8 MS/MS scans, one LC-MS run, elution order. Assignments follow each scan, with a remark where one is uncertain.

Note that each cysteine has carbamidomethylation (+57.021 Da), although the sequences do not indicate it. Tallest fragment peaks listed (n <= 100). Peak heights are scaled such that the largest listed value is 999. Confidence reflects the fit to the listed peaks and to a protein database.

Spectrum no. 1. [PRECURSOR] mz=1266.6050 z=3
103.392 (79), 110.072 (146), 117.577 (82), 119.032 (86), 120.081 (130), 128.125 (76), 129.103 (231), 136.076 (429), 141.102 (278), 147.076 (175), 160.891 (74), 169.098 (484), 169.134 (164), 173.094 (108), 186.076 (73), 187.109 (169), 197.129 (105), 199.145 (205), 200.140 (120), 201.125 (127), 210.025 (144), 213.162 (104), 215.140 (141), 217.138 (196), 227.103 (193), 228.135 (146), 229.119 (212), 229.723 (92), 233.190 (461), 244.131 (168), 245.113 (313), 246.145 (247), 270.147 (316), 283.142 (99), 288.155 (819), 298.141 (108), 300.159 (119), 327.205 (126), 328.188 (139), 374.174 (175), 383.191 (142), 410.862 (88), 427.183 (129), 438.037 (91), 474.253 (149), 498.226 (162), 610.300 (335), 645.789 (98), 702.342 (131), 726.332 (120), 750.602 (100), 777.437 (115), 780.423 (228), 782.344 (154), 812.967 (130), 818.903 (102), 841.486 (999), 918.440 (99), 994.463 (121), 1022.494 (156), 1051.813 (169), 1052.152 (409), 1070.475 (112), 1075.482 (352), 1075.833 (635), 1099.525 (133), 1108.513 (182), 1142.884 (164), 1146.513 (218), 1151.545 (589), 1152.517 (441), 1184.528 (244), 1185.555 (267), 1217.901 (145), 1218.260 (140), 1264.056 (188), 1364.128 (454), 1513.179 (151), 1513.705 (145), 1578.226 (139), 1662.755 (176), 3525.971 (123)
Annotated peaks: y(2) +GA = 147.08 | y(3) +V = 246.15 | y(5) +EV = 474.25 | y(32)^2 = 1662.76 | b(3) +LME = 374.17 | b(5) +VH = 610.30 | b(7) +GD = 782.34 | b(18)^2 = 1022.49 | b(25)^2 = 1364.13 | y(3)-H2O = 228.14 | a(2) = 217.14 | immonium H = 110.07 | immonium Y = 136.08
Candidate peptides:
* LMEVHGDYSEEVGAKIERPVGDDAEPEAEAVEVVGA with an M+1 precursor 0.90
From protein: Small ribosomal subunit protein eS1 (Mp_6g02810, A0AAF6BMW7) | Order not shown by the fragments: L1-E3, G6-D7, Y8-R18, P19-E25, P26-V31, E32-V33, G35-A36

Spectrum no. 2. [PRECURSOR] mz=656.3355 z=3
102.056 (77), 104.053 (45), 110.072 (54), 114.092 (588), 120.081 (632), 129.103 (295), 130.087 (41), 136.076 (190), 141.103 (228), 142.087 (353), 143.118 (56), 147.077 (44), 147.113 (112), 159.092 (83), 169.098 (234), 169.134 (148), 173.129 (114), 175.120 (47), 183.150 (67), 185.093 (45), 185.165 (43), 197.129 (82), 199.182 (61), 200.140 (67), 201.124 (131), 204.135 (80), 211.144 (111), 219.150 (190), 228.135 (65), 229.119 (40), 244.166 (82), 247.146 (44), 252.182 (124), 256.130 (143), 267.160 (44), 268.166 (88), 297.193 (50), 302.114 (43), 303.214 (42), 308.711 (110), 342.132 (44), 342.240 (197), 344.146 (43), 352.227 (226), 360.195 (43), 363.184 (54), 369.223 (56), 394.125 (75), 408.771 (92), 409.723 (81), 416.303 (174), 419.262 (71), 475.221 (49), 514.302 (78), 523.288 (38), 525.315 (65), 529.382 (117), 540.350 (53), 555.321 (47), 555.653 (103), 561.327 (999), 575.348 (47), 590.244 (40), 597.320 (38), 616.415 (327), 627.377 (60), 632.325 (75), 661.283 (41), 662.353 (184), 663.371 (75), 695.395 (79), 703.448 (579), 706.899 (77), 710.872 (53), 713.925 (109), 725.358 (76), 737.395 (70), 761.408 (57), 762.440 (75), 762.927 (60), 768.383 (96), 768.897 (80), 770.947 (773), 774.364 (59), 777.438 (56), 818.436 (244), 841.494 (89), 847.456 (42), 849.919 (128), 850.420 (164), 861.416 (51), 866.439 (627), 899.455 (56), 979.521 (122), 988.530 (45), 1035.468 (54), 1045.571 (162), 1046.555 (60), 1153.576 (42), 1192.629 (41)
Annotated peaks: y(1) +K = 147.11 | y(2) +G = 204.14 | y(4) +SK = 419.26 | y(6) +NE = 662.35 | y(7) +V = 761.41 | y(8) +G = 818.44 | y(8)^2 = 409.72 | y(10) +GL = 988.53 | y(11) +G = 1045.57 | y(11)^2 = 523.29 | y(12) +F = 1192.63 | y(14)^2 +DL = 710.87 | y(15)^2 +D = 768.38 | y(16)^2 +Y = 849.92 | y(17)^2 +V = 899.46 | y(18)^3 +P = 632.33 | b(2) +AP = 169.10 | b(3) +V = 268.17 | b(6) +YDD = 661.28 | b(7) +L = 774.36 | b(10) +FGG = 1035.47 | y(1)-H2O = 129.10 | y(1)-NH3 = 130.09 | a(2) = 141.10 | int. GGL = 228.14 | int. DDL = 344.15 | int. PVY = 360.20 | int. YDD = 394.13 | int. PVYD = 475.22 | int. PVYDD = 590.24 | immonium E = 102.06 | immonium F = 120.08 | immonium Y = 136.08 | y(16)^2 iso1 = 850.42
Candidate peptides:
* APVYDDLFGGLGVNESKGK with an M+1 precursor 0.99
From protein: J domain-containing protein (AXG93_2189s1230, A0A176WQV3) | Order not shown by the fragments: N14-E15, S16-K17

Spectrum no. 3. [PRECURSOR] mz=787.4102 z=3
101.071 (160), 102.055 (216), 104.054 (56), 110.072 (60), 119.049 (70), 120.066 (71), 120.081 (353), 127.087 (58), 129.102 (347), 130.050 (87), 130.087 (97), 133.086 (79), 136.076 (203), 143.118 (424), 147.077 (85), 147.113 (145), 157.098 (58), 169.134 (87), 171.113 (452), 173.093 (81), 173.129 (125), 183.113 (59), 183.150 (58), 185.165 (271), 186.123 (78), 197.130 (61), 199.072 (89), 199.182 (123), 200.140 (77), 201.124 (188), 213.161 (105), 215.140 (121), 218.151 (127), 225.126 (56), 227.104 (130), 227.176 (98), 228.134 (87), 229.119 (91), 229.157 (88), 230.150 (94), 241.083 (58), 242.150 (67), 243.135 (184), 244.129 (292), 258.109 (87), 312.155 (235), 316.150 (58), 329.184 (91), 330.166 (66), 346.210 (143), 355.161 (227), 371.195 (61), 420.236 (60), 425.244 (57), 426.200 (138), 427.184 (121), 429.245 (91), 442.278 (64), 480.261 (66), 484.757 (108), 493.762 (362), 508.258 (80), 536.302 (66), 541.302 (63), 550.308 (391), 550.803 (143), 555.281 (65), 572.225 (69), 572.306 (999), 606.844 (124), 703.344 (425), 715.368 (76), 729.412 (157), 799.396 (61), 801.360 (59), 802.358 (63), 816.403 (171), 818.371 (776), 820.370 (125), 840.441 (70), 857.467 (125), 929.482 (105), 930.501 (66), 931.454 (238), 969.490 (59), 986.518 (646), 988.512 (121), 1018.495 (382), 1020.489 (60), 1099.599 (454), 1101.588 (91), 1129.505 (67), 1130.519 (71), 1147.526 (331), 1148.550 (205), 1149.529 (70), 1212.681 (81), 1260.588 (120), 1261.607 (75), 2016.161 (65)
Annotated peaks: y(1) +K = 147.11 | y(2) +A = 218.15 | y(3) +Q = 346.21 | y(5) +PE = 572.31 | y(6) +M = 703.34 | y(7) +D = 818.37 | y(8) +L = 931.45 | y(9) +S = 1018.50 | y(10) +E = 1147.53 | b(2) +AV = 171.11 | b(7) = 729.41 | b(8) +Q = 857.47 | b(8)^2 = 429.25 | b(9) +E = 986.52 | b(9)^2 = 493.76 | b(10) +L = 1099.60 | b(10)^2 = 550.31 | b(11) +I = 1212.68 | b(11)^2 = 606.84 | y(1)-H2O = 129.10 | y(1)-NH3 = 130.09 | y(2)-H2O = 200.14 | y(2)-NH3 = 201.12 | y(3)-NH3 = 329.18 | y(4)-H2O^2 = 229.12 | y(5)-NH3 = 555.28 | y(10)-H2O = 1129.51 | y(10)-NH3 = 1130.52 | b(8)-NH3 = 840.44 | b(8)-H2O^2 = 420.24 | b(9)-NH3 = 969.49 | b(9)-H2O^2 = 484.76 | b(10)-H2O^2 = 541.30 | a(2) = 143.12 | int. LI-CO = 199.18 | int. EL-CO = 215.14 | int. PE = 227.10 | int. LI = 227.18 | int. TK = 230.15 | int. LQ = 242.15 | int. EL = 243.14 | int. QE = 258.11 | int. ESL-H2O = 312.16 | int. SLD = 316.15 | int. ESL = 330.17 | int. PEQ = 355.16 | int. LQE = 371.20 | int. PEQA = 426.20 | immonium Q = 101.07 | immonium E = 102.06 | immonium M = 104.05
Candidate peptides:
* AVTKESLQELIESLDMPEQAK with an M+1 precursor 0.99
From protein: Adenylosuccinate lyase (AXG93_2752s1670, A0A176VV32) | Order not shown by the fragments: A1-V2, T3-L7, P17-E18

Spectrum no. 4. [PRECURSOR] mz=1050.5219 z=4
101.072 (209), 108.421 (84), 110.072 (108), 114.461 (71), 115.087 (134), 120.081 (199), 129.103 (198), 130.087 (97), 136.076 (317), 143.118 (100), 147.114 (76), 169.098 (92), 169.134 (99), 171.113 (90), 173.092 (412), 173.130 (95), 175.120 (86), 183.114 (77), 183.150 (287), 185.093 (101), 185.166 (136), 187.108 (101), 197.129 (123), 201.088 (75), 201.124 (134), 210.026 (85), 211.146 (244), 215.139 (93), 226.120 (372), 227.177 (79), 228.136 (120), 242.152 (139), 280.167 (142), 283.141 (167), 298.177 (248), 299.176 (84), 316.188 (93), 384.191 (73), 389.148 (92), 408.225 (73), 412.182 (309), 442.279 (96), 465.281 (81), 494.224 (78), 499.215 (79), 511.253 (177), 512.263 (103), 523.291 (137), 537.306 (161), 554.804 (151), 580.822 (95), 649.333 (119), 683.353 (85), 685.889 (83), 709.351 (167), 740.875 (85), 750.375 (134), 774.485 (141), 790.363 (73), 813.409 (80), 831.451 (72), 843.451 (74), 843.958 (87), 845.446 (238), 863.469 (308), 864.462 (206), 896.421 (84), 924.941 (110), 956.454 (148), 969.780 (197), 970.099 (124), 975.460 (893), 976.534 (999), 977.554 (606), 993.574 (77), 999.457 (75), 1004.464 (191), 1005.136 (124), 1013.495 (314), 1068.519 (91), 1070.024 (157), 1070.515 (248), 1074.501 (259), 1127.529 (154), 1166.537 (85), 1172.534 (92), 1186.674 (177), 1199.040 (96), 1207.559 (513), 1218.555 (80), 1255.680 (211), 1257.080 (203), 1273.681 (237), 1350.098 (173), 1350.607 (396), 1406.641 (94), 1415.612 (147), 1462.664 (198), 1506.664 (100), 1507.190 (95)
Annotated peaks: y(1) +K = 147.11 | y(8) = 993.57 | y(9)^2 +D = 554.80 | y(12)^2 +AAD = 683.35 | y(13)^2 +D = 740.88 | y(17)^2 = 956.45 | y(18)^2 +N = 1013.50 | y(19)^2 +I = 1070.02 | y(20)^2 +D = 1127.53 | y(21)^2 +C = 1207.56 | y(22)^2 +V = 1257.08 | y(24)^2 +GE = 1350.10 | y(26)^2 +PQ = 1462.66 | y(26)^3 = 975.46 | y(27)^3 +S = 1004.46 | y(29)^3 +PL = 1074.50 | b(5) = 512.26 | b(6) +H = 649.33 | b(7) +T = 750.38 | b(8) +L = 863.47 | b(9) +L = 976.53 | b(10)^2 +P = 537.31 | b(11) +L = 1186.67 | b(13)^2 +SP = 685.89 | y(1)-H2O = 129.10 | y(1)-NH3 = 130.09 | y(21)-NH3^2 = 1199.04 | b(8)-H2O = 845.45 | b(12)-H2O = 1255.68 | int. PV-CO = 169.13 | int. LS-CO = 173.13 | int. LS-H2O = 183.11 | int. LP-CO = 183.15 | int. SP = 185.09 | int. PV = 197.13 | int. LS = 201.12 | int. LP = 211.15 | int. TL = 215.14 | int. PQ = 226.12 | int. LL = 227.18 | int. IN = 228.14 | int. PLS-H2O = 280.17 | int. PQG = 283.14 | int. PLS = 298.18 | int. EVC = 389.15 | int. PQGE = 412.18 | int. IHTL = 465.28 | int. PQGEV = 511.25 | int. PLSPQ = 523.29 | immonium Q = 101.07 | immonium H = 110.07 | immonium F = 120.08 | y(24)^2 iso1 = 1350.61
Candidate peptides:
* SDPVIHTLLPLSPQGEVCDINGTCLDAADDELFRLSTK with an M+2 precursor 0.98
Order not shown by the fragments: S1-I5, G15-E16, G22-L25, A27-D29, E31-T37

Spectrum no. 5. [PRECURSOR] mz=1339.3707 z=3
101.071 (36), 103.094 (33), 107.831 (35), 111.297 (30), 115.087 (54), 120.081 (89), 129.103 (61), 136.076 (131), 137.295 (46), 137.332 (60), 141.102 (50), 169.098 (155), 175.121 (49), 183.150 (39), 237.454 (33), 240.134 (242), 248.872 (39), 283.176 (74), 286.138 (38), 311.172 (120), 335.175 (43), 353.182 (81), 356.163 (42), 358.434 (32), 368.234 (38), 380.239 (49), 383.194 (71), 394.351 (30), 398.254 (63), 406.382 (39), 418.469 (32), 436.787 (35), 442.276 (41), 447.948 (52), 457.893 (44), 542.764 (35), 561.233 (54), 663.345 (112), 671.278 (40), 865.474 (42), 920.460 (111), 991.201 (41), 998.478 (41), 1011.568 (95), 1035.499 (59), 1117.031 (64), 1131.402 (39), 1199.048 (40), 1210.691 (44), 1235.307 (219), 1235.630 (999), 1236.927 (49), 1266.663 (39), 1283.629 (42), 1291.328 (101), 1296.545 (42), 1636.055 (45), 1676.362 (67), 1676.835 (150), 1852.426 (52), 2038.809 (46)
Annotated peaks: y(1) +R = 175.12 | y(9) = 1011.57 | y(31)^2 = 1676.36 | y(35)^2 = 1852.43 | y(37)^3 +PA = 1291.33 | b(3) +AAP = 240.13 | b(4) +A = 311.17 | b(8) = 663.35 | b(12) = 1035.50 | a(2) = 115.09 | a(4) = 283.18 | int. PST = 286.14 | int. APPS = 353.18 | immonium Q = 101.07 | immonium Y = 136.08
Candidate peptides:
* AAPAPPSAPSTSYNATSEVLAHAIEIQEAKPEEAIAILR with an M+2 precursor 0.60

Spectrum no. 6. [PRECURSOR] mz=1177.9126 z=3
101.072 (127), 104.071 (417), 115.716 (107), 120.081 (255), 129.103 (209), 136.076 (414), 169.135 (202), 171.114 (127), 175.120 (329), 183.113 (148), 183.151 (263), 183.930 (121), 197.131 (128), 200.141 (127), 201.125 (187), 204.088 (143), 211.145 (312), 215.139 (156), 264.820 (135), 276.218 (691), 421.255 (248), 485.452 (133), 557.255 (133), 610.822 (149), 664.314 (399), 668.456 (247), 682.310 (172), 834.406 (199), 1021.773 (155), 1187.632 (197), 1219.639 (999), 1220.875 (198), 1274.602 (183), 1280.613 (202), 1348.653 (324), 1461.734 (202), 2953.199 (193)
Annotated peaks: y(1) +R = 175.12 | y(3) +FV = 421.26 | y(11) = 1219.64 | y(12) +E = 1348.65 | y(13) +L = 1461.73 | b(7) = 664.31 | b(9) +GI = 834.41 | immonium F = 120.08 | immonium Y = 136.08
Candidate peptides:
* YGAAMAVGISCAGTASSEAISLLEPLTSDAVDFVR with an M+2 precursor 0.60

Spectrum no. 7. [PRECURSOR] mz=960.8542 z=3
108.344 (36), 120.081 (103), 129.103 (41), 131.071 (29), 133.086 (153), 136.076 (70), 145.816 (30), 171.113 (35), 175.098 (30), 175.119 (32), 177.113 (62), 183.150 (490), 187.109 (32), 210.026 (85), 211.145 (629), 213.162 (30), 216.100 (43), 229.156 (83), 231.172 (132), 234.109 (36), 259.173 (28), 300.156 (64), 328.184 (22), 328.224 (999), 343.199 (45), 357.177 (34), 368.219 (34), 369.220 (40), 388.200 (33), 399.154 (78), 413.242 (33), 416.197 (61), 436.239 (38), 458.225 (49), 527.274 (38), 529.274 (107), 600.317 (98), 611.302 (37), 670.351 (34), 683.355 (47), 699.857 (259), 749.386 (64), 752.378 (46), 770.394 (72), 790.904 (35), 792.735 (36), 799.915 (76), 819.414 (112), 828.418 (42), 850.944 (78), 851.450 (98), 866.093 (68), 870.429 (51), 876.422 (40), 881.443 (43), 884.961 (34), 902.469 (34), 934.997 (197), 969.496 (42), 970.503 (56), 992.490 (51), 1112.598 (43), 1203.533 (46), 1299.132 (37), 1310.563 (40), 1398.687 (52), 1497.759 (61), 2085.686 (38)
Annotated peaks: y(2) +LV = 231.17 | y(3) +P = 328.22 | y(11) = 1112.60 | b(4) = 416.20 | b(5) +I = 529.27 | b(6) +A = 600.32 | b(15) = 1398.69 | b(16) +V = 1497.76 | b(7)-H2O = 683.36 | b(8)-H2O = 770.39 | a(2) = 129.10 | a(4) = 388.20 | int. LAD = 300.16 | int. TGLA = 343.20 | int. GLAD = 357.18
Candidate peptides:
* VGVCIATSGPGATNLVTGLADALLDSVPLV 0.90
Order not shown by the fragments: V1-C4, T7-L15, T17-L19, A20-V27, L29-V30

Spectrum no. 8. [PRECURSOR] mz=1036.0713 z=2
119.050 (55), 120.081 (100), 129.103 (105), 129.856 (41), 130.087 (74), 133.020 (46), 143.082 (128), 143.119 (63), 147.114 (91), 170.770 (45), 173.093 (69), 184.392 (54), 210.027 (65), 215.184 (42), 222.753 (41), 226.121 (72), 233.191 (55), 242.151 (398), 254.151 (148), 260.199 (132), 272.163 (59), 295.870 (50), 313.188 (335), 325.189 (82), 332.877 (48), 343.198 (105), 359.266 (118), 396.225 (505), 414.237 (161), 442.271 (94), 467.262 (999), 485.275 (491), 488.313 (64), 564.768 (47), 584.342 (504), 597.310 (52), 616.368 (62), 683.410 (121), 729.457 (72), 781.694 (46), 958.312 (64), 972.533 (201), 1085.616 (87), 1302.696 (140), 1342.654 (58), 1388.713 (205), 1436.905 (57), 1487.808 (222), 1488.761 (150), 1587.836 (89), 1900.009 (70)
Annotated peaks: y(1) +K = 147.11 | y(2) +L = 260.20 | y(3) +V = 359.27 | y(4) +E = 488.31 | y(5) +Q = 616.37 | y(6) +I = 729.46 | y(8) +NE = 972.53 | y(9) +I = 1085.62 | y(12) +SDT = 1388.71 | y(13) +V = 1487.81 | b(1) +[+43.0058]-V = 143.08 | b(2) +V = 242.15 | b(3) +A = 313.19 | b(4) +T = 414.24 | b(5) +A = 485.28 | b(6) +V = 584.34 | b(7) +V = 683.41 | y(1)-H2O = 129.10 | y(1)-NH3 = 130.09 | b(4)-H2O = 396.23 | b(5)-H2O = 467.26 | int. AT = 173.09 | int. VAT-H2O = 254.15 | int. VAT = 272.16 | int. VATA = 343.20
Candidate peptides:
* [+43.0058]-VVATAVVSDTINEIQEVLK 0.90
Order not shown by the fragments: S8-T10, N12-E13

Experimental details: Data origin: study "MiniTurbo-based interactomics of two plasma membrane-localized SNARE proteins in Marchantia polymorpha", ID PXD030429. organism=Marchantia polymorpha. Proteins were subjected to digestion with trypsin. Fragmentation by HCD; spectra measured on Q Exactive.